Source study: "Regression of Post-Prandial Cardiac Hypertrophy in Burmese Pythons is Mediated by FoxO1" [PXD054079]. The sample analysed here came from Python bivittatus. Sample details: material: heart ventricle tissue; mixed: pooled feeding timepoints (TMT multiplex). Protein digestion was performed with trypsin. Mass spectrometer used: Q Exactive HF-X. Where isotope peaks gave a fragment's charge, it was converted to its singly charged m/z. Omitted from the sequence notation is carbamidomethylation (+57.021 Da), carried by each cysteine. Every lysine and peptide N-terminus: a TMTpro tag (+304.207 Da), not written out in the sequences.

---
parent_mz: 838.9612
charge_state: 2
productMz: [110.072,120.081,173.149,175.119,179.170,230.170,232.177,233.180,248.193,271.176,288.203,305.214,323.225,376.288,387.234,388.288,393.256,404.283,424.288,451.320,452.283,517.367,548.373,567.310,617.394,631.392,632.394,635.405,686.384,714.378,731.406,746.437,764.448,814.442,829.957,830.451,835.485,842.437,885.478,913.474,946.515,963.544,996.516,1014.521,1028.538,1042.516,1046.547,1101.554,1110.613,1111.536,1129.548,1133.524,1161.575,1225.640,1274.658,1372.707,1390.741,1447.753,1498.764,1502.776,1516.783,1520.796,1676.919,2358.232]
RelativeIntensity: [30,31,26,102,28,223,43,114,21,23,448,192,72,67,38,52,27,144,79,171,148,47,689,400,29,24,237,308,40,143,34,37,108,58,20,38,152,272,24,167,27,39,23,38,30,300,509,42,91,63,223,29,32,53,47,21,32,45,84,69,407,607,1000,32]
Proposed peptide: FDFQAESPK
Reliability: near certain, 99%
Runners-up: n/a
Mods: only the fixed ones | Calculated mass: 1675.9067 Da | Cleavages seen: 8 of 8 | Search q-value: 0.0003 | Species: Python bivittatus | Residues whose order the peaks leave open: none
Identified fragments: 451.32 -> y1 | 548.37 -> y2 | 635.41 -> y3 | 764.45 -> y4 | 835.49 -> y5 | 963.54 -> y6 | 1110.61 -> y7 | 1225.64 -> y8 | 452.28 -> b1 | 567.31 -> b2 | 714.38 -> b3 | 842.44 -> b4 | 913.47 -> b5 | 1042.52 -> b6 | 1129.55 -> b7 | 617.39 -> y3-H2O | 746.44 -> y4-H2O | 946.52 -> y6-NH3 | 1111.54 -> b7-H2O | 424.29 -> a1 | 686.38 -> a3 | 814.44 -> a4 | 885.48 -> a5 | 1014.52 -> a6 | 1101.55 -> a7 | 829.96 -> p-H2O 2+ | 830.45 -> p-NH3 2+ | 1676.92 -> p | 120.08 -> immonium F | 305.21 -> tag ion